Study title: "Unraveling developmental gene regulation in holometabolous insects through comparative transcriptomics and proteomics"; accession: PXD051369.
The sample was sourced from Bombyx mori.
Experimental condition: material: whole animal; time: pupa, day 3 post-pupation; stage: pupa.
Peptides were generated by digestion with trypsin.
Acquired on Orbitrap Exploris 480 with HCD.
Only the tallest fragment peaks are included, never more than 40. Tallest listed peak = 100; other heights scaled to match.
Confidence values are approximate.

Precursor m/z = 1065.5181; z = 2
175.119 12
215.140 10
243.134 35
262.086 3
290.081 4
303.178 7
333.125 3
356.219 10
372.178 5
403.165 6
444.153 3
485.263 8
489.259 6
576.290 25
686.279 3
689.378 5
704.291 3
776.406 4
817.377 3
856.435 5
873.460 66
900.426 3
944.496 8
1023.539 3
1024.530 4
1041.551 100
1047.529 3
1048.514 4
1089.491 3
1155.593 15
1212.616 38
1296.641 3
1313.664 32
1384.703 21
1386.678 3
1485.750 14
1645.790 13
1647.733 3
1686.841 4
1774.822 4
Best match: IELEC[+57.0215]TATGNPAPSISWQR - secure, 99%
Modifications: carbamidomethylation on C5
Monoisotopic mass: 2129.0212 Da
Precursor error: +0.2 ppm
Share of listed intensity explained: 94%
Cleavages seen: 17 of 18
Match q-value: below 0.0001
Residues whose order the peaks leave open: I1-E2
Peak annotations: 175.119 (y1+), 303.178 (y2+), 489.259 (y3+), 576.290 (y4+), 689.378 (y5+), 776.406 (y6+), 873.460 (y7+), 944.496 (y8+), 1041.551 (y9+), 1155.593 (y10+), 1212.616 (y11+), 1313.664 (y12+), 1384.703 (y13+), 1485.750 (y14+), 1645.790 (y15+), 1774.822 (y16+), 243.134 (b2+), 356.219 (b3+), 485.263 (b4+), 817.377 (b7+), 1089.491 (b10+), 856.435 (y7-NH3+), 1023.539 (y9-H2O+), 1024.530 (y9-NH3+), 1296.641 (y12-NH3+), 215.140 (a2+), 262.086 (C[+57.0215]T internal), 290.081 (EC[+57.0215] internal), 333.125 (C[+57.0215]TA internal), 372.178 (ELE internal), 403.165 (LEC[+57.0215] internal)